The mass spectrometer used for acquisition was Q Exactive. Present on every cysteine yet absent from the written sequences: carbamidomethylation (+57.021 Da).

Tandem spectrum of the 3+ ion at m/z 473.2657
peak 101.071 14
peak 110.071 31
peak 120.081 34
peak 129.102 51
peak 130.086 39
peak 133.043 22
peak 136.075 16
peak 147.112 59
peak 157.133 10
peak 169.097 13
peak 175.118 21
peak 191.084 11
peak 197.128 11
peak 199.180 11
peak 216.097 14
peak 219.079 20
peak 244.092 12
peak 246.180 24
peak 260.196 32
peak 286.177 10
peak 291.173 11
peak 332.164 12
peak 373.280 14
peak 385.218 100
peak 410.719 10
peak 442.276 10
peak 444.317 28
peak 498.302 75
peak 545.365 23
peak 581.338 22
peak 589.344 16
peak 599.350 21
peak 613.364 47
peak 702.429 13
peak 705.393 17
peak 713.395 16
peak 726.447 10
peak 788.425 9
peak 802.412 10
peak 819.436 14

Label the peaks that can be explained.
147.112 -> y1, 260.196 -> y2, 373.280 -> y3, 444.317 -> y4, 545.365 -> y5, 705.393 -> y6, 819.436 -> y7, 385.218 -> b3, 498.302 -> b4, 599.350 -> b5, 713.395 -> b6, 129.102 -> y1-H2O, 130.086 -> y1-NH3, 802.412 -> y7-NH3, 581.338 -> b5-H2O, 291.173 -> b5-H2O^2, 216.097 -> int(TN), 286.177 -> int(TAI), 133.043 -> imm(C(cam))

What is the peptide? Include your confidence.
RLDLTNCTAILK
P(correct): 99%

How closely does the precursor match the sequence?
The calculated m/z equals 473.2659; accordingly, the error equals -0.4 ppm.

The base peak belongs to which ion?
The ion at m/z 385.218 is b3, corresponding to the first 3 residues (RLD), charge 1+.

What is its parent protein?
Kelch repeat and BTB domain-containing protein 6 (KBTBD6, Q86V97), residues 167 to 178; it is shared, with other genes numbering 1.

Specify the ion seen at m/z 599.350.
The peak at m/z 599.350 is assigned to b5, which represents the first 5 residues (RLDLT), charge 1+.